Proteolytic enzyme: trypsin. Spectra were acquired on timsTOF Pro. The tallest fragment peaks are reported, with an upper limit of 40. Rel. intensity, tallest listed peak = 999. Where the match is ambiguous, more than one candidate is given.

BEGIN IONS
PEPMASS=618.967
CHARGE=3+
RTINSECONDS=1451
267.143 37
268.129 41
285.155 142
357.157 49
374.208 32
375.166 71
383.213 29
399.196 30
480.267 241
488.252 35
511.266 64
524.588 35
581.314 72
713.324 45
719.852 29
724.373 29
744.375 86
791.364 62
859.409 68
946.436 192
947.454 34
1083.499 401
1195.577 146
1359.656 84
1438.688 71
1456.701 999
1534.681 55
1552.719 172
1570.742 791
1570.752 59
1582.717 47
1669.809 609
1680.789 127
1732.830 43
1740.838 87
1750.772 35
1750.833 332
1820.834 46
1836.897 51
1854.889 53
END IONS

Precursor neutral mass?
1853.879 Da, calculated as (m/z − 1.00728) × 3.

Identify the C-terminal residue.
Arginine, i.e. R.

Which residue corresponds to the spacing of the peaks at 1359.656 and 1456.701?
The separation is 97.045, consistent with proline (P) at residue mass 97.053.

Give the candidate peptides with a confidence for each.
NAVNPYLHSDYTPAHR, 0.99

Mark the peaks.
b3-H2O 267.143, b3-NH3 268.129, b3 285.155, internal-PYL 374.208, internal-NPY 375.166, y3 383.213, b4 399.196, y4 480.267, internal-NPYL 488.252, internal-PYLH 511.266, y5 581.314, internal-PYLHSD 713.324, y12-H2O 2+ 719.852, y6 744.375, y7 859.409, y8 946.436, y9 1083.499, y11 1359.656, y12-H2O 1438.688, y12 1456.701, y13-H2O 1552.719, y13 1570.742, y14 1669.809, b15 1680.789, y15 1740.838, precursor 1854.889